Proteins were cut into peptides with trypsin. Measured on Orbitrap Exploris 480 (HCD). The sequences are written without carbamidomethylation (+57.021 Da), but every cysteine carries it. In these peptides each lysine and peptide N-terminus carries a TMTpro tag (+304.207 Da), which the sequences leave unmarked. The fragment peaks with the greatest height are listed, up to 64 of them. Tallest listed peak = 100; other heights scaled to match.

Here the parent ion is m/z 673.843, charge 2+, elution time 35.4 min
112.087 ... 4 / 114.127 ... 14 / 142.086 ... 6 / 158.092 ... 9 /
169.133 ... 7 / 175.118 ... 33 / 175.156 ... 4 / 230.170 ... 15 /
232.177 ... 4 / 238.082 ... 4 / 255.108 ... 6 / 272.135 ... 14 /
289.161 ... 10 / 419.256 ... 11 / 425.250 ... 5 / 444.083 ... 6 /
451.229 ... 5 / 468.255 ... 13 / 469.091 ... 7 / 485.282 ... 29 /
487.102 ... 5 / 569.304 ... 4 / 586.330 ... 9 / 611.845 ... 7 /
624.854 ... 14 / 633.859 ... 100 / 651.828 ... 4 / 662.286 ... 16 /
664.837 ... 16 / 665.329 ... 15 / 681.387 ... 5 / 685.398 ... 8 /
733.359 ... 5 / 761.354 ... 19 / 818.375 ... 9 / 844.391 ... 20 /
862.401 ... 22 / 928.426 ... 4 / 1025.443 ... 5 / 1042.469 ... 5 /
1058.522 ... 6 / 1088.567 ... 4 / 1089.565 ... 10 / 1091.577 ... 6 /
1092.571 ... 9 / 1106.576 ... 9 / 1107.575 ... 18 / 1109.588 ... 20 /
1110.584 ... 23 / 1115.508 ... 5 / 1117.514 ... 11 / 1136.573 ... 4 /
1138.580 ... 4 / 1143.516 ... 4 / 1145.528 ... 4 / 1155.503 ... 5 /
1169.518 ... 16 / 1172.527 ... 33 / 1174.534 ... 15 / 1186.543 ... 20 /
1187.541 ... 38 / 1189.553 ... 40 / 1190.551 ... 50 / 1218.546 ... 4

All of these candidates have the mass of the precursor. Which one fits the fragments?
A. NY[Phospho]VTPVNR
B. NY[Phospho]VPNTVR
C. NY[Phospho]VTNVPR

Candidate A. Tally of matched b and y ions: 11 for A, 7 for B and 9 for C.

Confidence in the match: 99%
Labelled peaks:
immonium R-NH3 112.087
y1-NH3 158.092
y1 175.118
y2-NH3 272.135
y2 289.161
b1 419.256
y4-NH3 468.255
y4 485.282
y5-NH3 569.304
y5 586.330
p-H3PO4^2 624.854
b2 662.286
p-H2O^2 664.837
p-NH3^2 665.329
y6 685.398
a3 733.359
b3 761.354
b4-H2O 844.391
b4 862.401
y7 928.426
b6 1058.522